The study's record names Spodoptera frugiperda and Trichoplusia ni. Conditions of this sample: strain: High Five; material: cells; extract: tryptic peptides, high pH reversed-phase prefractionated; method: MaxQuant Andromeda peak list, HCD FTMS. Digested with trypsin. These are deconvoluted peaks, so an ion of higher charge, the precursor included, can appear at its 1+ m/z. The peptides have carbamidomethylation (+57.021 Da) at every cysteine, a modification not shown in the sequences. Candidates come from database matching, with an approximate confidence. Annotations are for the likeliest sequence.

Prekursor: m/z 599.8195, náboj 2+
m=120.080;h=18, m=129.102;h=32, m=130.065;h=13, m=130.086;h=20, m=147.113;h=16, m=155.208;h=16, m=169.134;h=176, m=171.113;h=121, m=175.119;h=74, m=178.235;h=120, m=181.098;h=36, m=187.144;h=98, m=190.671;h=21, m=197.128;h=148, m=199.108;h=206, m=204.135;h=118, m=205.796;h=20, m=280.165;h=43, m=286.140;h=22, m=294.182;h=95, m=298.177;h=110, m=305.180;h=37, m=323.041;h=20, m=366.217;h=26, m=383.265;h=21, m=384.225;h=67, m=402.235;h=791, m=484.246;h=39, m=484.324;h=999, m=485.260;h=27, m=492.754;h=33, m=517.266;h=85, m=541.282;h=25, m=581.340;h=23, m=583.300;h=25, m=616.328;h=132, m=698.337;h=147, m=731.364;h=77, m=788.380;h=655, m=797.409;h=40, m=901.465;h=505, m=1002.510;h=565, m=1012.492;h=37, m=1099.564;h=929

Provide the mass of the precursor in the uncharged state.
The m/z less the proton mass (1.00728), all multiplied by 2, is 1197.624 Da.

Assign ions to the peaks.
y1 +K (147.113); y2 +G (204.135); y3 +T (305.180); y4 +P (402.235); y5 +D (517.266); y6 +V (616.328); y7 +D (731.364); y8 +G (788.380); y9 +L (901.465); y10 +T (1002.510); y11 +P (1099.564); b2 +VP (197.128); b3 +T (298.177); b6 +LGD (583.300); b8 +VD (797.409); y1-H2O (129.102); y1-NH3 (130.086); y4-H2O (384.225); y10-H2O 2+ (492.754); y11-H2O 2+ (541.282); b3-H2O (280.165); a2 (169.134); internal LG (171.113); internal PT-H2O (181.098); internal PT (199.108); internal LGD (286.140)

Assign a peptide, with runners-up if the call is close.
VPTLGDVDPTGK (confidence 0.99)

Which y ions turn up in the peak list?
y1, y2, y3, y4, y5, y6, y7, y8, y9, y10 and y11.